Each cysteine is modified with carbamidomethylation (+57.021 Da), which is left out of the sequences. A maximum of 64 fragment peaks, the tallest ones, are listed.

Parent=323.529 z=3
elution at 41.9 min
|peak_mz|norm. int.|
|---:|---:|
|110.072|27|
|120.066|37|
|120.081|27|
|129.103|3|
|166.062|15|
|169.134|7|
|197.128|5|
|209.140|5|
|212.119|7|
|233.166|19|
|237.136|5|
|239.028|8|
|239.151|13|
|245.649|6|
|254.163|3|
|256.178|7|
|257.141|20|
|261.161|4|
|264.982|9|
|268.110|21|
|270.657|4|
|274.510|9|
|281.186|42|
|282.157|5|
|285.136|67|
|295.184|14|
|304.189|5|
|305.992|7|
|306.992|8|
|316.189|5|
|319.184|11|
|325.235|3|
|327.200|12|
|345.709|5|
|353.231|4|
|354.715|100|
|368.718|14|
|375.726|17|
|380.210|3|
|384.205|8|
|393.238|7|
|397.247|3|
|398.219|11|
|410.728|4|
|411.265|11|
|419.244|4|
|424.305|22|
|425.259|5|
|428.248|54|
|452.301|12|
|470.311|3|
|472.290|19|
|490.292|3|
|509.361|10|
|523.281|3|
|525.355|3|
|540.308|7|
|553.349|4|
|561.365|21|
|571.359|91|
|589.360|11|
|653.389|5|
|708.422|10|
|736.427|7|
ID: LFHVRPVT - near certain
Mods: none
Molecular formula: C46H73N13O10
Monoisotopic mass: 967.5603 Da
Cleavages seen: 7 of 7
Assigned peaks:
* 354.715 = y(6)(2+)
* 571.359 = y(5)
* 285.136 = FH internal
* 428.248 = y(7)(2+)
* 120.066 = y(1)
* 120.081 = immonium F
* 110.072 = immonium H
* 257.141 = FH-CO internal
* 233.166 = a(2)
* 472.290 = y(4)
* 375.726 = b(6)(2+)
* 327.200 = b(5)(2+)
* 452.301 = VRPV internal
* 398.219 = b(3)
* 708.422 = y(6)
* 384.205 = FHV internal
* 169.134 = PV-CO internal
* 256.178 = VR internal
* 540.308 = FHVR internal
* 393.238 = HVR internal
* 653.389 = b(5)
* 425.259 = b(7)(2+)
* 197.128 = PV internal
* 345.709 = y(6)-H2O(2+)
* 209.140 = HV-CO internal
* 237.136 = HV internal
* 316.189 = y(3)
* 261.161 = b(2)
* 353.231 = VRP internal
* 553.349 = y(5)-H2O
* 419.244 = y(7)-H2O(2+)
* 254.163 = RP internal
* 380.210 = b(3)-H2O
* 490.292 = HVRP internal

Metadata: The analysed material came from Homo sapiens. MS2 fragmentation method: HCD.